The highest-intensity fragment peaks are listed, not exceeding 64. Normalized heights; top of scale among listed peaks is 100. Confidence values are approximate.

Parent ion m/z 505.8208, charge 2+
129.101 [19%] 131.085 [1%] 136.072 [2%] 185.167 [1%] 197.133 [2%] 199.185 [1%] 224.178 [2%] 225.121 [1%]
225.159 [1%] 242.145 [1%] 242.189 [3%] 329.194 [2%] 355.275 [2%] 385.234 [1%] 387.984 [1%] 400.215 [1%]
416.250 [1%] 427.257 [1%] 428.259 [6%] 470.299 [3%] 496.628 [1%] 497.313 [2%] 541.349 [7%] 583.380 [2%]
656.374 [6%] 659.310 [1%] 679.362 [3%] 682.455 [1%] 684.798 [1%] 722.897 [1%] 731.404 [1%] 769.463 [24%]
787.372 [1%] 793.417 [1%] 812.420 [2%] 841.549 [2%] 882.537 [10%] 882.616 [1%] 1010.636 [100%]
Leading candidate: KILDIVPGR (confidence 99%)
PTMs: none; Molecular formula: C46H83N13O12; Precursor mass error: -1.4 ppm; Explained intensity: 78%; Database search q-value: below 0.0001; Neutral mass: 1009.627 Da; Stretches of unproven order: P7-R9
Peak labels:
129.101 [19%] [n/a] 131.085 [1%] [n/a] 136.072 [2%] [n/a] 185.167 [1%] [n/a] 197.133 [2%] [n/a] 199.185 [1%] [n/a] 224.178 [2%] [b2-H2O] 225.121 [1%] [n/a]
225.159 [1%] [b2-NH3] 242.145 [1%] [n/a] 242.189 [3%] [b2] 329.194 [2%] [y3] 355.275 [2%] [b3] 385.234 [1%] [y7++] 387.984 [1%] [n/a] 400.215 [1%] [n/a]
416.250 [1%] [n/a] 427.257 [1%] [n/a] 428.259 [6%] [y4] 470.299 [3%] [b4] 496.628 [1%] [n/a] 497.313 [2%] [p-NH3++] 541.349 [7%] [y5] 583.380 [2%] [b5]
656.374 [6%] [y6] 659.310 [1%] [n/a] 679.362 [3%] [n/a] 682.455 [1%] [b6] 684.798 [1%] [n/a] 722.897 [1%] [n/a] 731.404 [1%] [n/a] 769.463 [24%] [y7]
787.372 [1%] [n/a] 793.417 [1%] [n/a] 812.420 [2%] [n/a] 841.549 [2%] [n/a] 882.537 [10%] [y8] 882.616 [1%] [n/a] 1010.636 [100%] [p]

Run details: The sample: organism: Schwanniomyces etchellsii; strain: CECT 11406; material: yeast cells. The digesting enzyme was trypsin. Mass spectrometer used: TripleTOF 6600+.